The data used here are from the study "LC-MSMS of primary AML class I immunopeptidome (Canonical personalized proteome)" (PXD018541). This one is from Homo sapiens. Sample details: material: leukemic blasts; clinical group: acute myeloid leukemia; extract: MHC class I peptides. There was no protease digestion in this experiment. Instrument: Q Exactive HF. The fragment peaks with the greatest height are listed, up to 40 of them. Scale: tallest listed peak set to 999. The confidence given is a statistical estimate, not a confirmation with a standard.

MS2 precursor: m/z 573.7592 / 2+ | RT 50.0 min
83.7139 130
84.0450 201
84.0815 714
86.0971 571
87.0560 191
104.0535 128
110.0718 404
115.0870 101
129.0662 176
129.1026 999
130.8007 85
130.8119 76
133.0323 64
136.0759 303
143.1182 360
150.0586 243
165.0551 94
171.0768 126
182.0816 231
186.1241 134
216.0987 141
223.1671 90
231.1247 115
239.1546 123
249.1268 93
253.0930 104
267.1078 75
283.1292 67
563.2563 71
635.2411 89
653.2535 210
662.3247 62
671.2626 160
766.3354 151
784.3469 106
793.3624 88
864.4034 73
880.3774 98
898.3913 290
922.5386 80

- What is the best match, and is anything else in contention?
  EHSESTLNVM, almost certain, 99%

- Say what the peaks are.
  {"y1 +M": 150.0586, "y2 +V": 249.1268, "b2 +EH": 267.1078, "b6": 671.2626, "b7 +L": 784.3469, "b8 +N": 898.3913, "b6-H2O": 653.2535, "b7-H2O": 766.3354, "b8-H2O": 880.3774, "immonium E-H2O": 84.0450, "immonium L/I": 86.0971, "immonium N": 87.0560, "immonium M": 104.0535, "immonium H": 110.0718}